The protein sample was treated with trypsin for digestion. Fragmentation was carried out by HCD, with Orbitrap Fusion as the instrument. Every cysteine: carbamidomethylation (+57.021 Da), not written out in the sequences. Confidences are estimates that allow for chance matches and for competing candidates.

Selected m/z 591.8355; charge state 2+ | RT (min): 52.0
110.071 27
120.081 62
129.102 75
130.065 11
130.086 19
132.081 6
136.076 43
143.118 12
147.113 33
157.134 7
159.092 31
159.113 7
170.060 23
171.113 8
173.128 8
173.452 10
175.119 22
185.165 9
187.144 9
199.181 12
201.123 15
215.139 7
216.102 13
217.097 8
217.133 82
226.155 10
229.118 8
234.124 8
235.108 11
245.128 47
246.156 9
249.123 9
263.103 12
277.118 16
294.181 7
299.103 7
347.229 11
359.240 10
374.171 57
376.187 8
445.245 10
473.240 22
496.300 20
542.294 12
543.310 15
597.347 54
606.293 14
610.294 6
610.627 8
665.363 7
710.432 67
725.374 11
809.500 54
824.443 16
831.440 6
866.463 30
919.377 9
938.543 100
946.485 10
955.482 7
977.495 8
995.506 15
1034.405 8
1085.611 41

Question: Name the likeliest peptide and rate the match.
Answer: PFEVLTHLAR
Confidence: 0.99

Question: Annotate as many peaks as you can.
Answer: y1 +R = 175.119, y2 +A = 246.156, y3 +L = 359.240, y4 +H = 496.300, y5 +T = 597.347, y6 +L = 710.432, y7 +V = 809.500, y8 +E = 938.543, y9 +F = 1085.611, y9(2+) = 543.310, b2 +PF = 245.128, b3 +E = 374.171, b4 +V = 473.240, a2 = 217.133, a4 = 445.245, internal-LT-CO = 187.144, internal-EV-CO = 201.123, internal-LT = 215.139, internal-EV = 229.118, internal-FE-CO = 249.123, internal-FE = 277.118, internal-FEV = 376.187, imm(H) = 110.071, imm(F) = 120.081

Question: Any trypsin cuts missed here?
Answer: No missed sites.

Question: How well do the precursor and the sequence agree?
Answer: Calculation gives m/z 591.8351, hence an error of +0.6 ppm.

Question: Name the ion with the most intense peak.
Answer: m/z 938.543 is assigned as y8, that is, the last 8 residues (EVLTHLAR), charge 1+.